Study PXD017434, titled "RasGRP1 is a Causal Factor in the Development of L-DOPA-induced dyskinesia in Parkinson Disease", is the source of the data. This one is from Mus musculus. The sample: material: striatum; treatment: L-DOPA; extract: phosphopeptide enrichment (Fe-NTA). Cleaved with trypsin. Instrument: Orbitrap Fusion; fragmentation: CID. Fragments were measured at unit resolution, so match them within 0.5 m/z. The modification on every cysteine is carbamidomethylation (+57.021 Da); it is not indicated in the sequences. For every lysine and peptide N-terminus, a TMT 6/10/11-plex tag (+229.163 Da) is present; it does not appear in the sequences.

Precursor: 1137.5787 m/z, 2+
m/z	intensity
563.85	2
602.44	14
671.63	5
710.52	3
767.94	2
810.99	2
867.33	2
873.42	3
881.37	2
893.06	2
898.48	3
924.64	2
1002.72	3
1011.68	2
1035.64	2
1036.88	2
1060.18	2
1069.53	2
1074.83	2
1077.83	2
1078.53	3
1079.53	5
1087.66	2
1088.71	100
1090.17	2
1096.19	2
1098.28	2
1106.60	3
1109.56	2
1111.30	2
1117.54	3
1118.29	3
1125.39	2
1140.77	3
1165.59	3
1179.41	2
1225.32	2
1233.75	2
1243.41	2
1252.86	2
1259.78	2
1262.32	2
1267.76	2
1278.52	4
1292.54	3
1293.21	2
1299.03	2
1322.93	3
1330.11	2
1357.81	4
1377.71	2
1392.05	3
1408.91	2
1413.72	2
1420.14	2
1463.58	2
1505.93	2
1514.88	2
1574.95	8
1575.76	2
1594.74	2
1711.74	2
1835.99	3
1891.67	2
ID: FSVFYYEILNS[Phospho]PEK
Match confidence: 0.99
Modifications: phosphorylation on S11 | Error: +0.1 ppm | Intensity explained: 57% | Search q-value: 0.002 | Specificity: one end was not made by the enzyme | Stretches of unproven order: F1-F4, Y6-E7, L9-N10, P12-K14
Assignments: y3 = 602.44, y4-H3PO4 = 671.63, b4 = 710.52, b5 = 873.42, y6-H3PO4 = 898.48, y7-H3PO4 = 1011.68, precursor-H3PO4(2+) = 1088.71, y8-H3PO4 = 1140.77, b7 = 1165.59, b8 = 1278.52, b10 = 1505.93, b11-H3PO4 = 1574.95, b11-H3PO4 iso1 = 1575.76